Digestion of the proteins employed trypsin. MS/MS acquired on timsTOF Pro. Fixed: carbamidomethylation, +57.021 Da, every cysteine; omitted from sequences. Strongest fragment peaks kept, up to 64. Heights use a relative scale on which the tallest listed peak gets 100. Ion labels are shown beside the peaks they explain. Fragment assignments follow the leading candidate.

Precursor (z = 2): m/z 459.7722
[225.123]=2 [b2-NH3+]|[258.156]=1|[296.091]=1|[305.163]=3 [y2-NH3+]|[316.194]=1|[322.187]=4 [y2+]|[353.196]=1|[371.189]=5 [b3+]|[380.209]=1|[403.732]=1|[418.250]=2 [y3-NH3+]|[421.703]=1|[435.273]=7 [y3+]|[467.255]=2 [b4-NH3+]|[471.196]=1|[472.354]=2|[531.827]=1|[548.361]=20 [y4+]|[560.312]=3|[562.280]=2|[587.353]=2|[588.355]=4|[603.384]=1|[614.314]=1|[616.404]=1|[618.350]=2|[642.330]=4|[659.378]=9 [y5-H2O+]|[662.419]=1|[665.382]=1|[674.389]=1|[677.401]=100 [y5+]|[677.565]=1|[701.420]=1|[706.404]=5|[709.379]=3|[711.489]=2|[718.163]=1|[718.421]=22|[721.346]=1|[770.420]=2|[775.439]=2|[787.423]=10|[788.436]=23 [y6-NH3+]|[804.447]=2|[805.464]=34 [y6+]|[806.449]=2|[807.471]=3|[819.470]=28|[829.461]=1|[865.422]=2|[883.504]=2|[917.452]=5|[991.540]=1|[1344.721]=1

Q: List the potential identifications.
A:
1. LQEIIFR - firm, 99%

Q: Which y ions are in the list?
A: y2, y3, y4, y5 and y6.